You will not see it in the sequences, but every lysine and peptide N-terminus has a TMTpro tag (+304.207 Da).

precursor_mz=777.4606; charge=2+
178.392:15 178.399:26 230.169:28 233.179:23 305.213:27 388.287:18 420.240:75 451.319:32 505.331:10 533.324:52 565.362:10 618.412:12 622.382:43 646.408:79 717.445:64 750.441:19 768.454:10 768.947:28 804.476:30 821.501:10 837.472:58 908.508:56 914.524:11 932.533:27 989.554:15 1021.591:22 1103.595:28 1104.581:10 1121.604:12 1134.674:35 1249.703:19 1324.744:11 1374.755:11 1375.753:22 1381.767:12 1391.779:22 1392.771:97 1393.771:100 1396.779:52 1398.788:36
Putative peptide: DLLASQGNK 99%
Modifications: only the fixed ones
Formula: C55[13C]14H118N14[15N]4O21
Calculated monoisotopic mass: 1552.9070 Da
Precursor mass error: -0.2 ppm
Matched intensity: 59%
Bond coverage: 8 of 8
Protein's organism: Saccharomyces cerevisiae
Neutral mass: 1552.907 Da
Order taken from the database: none
Annotated peaks:
y1	451.32
y2	565.36
y3	622.38
y4	750.44
y5	837.47
y6	908.51
y7	1021.59
y8	1134.67
b1	420.24
b2	533.32
b3	646.41
b4	717.45
b5	804.48
b6	932.53
b7	989.55
b8	1103.60
b6-H2O	914.52
a2	505.33
a3	618.41
parent-H2O²⁺	768.45
parent-NH3²⁺	768.95
cleaved tag	305.21

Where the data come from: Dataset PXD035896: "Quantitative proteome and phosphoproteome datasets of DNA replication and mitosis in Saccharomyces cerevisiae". Sample origin: Saccharomyces cerevisiae. Recorded for this sample: strain: W303; material: cells; genotype: wild type; medium: YEPD (yeast extract, peptone, glucose); method: TMT isobaric labelling. Proteolytic enzyme: trypsin. Fragmentation by HCD.